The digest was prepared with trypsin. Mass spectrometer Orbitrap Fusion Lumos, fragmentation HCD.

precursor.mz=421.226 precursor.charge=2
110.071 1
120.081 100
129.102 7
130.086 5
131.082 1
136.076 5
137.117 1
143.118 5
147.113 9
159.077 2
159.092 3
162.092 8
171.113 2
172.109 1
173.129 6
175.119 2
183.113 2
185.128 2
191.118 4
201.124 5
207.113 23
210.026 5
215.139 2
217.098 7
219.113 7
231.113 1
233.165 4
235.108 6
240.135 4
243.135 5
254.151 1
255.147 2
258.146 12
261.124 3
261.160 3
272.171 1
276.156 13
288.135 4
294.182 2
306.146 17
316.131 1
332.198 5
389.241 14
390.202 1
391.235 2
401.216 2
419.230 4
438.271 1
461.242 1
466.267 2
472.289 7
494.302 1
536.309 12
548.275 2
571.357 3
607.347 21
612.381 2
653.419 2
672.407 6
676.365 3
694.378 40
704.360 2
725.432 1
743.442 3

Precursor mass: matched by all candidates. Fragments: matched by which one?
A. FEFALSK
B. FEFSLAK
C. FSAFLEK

C fits best.

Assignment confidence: 99%
Peak identities: imm(F) at 120.081, y1-18 at 129.102, y1-17 at 130.086, int. SA-28 at 131.082, y1 at 147.113, int. SA at 159.077, int. AF-28 at 191.118, a2 at 207.113, int. LE-28 at 215.139, b2-18 at 217.098, int. AF at 219.113, int. FL-28 at 233.165, b2 at 235.108, int. LE at 243.135, y2-18 at 258.146, int. FL at 261.160, y2 at 276.156, b3-18 at 288.135, b3 at 306.146, int. AFL at 332.198, y3 at 389.241, int. FLE at 390.202, int. SAFL at 419.230, int. AFLE at 461.242, y4 at 536.309, y5 at 607.347, y6-18 at 676.365, y6 at 694.378